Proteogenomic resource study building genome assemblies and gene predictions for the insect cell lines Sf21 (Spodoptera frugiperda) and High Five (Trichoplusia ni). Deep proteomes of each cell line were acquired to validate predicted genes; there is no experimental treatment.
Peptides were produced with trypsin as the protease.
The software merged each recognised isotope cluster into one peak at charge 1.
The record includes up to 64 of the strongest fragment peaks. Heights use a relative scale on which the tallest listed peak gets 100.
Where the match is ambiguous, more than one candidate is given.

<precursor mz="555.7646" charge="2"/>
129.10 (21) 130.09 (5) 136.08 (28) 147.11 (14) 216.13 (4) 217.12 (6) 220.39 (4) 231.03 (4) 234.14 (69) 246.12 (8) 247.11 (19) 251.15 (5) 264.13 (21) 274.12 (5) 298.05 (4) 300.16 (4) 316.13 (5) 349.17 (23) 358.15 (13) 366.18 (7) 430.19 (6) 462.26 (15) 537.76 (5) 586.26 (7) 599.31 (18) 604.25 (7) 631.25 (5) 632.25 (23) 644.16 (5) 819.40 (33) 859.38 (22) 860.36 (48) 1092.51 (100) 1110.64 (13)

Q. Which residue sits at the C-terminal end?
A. Lysine [K].

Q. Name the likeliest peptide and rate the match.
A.
1. QYGYHLDSK | confident

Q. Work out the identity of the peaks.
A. 129.10: y1-18 | 130.09: y1-17 | 136.08: immonium Y | 147.11: y1 | 216.13: y2-18 | 217.12: y2-17 | 234.14: y2 | 251.15: internal HL | 264.13: a2 | 274.12: b2-18 | 316.13: b5-18^2 | 349.17: y3 | 358.15: internal GYH | 366.18: internal HLD | 430.19: b7-18^2 | 462.26: y4 | 599.31: y5 | 632.25: b5-17 | 819.40: y7 | 859.38: b7-18 | 860.36: b7-17

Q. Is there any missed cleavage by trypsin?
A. No missed cleavages.

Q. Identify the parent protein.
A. Mitochondrial import inner membrane translocase subunit TIM44 (LOC113495777, A0A7E5VQA4, Trichoplusia ni), residues 346 to 354.

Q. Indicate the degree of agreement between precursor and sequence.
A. +0.4 ppm, based on a calculated m/z of 555.7644.

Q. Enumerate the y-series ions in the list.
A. y1, y2, y3, y4, y5 and y7.